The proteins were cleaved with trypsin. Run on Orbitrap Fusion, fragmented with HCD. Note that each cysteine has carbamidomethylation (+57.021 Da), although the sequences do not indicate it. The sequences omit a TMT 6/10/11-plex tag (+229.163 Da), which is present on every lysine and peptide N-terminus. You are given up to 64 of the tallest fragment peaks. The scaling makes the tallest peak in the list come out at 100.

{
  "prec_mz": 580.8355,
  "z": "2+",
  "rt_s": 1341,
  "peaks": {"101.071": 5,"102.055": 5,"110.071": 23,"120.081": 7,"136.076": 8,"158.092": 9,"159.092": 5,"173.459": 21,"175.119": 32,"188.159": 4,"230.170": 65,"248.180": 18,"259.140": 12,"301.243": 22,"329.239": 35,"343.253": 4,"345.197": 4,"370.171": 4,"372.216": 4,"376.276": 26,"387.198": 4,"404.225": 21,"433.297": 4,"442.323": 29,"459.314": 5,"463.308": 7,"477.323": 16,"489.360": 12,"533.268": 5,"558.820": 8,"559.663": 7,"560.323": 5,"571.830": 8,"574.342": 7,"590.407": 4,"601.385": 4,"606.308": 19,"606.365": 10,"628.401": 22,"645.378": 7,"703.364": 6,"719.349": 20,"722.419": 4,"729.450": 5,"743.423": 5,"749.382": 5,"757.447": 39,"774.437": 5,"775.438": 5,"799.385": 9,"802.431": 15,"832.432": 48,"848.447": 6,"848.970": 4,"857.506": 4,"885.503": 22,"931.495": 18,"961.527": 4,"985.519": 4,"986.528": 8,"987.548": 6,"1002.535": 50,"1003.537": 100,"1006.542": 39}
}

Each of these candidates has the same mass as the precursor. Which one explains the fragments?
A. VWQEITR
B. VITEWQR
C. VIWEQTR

C = VIWEQTR.

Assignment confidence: 0.99
Fragment ions: 101.071 = Imm-Q | 102.055 = Imm-E | 158.092 = y1-17 | 159.092 = Imm-W | 175.119 = y1 | 230.170 = intact tag | 259.140 = y2-17 | 301.243 = a1 | 329.239 = b1 | 387.198 = y3-17 | 404.225 = y3 | 442.323 = b2 | 533.268 = y4 | 571.830 = p-18^2 | 628.401 = b3 | 719.349 = y5 | 729.450 = a4 | 757.447 = b4 | 832.432 = y6 | 857.506 = a5 | 885.503 = b5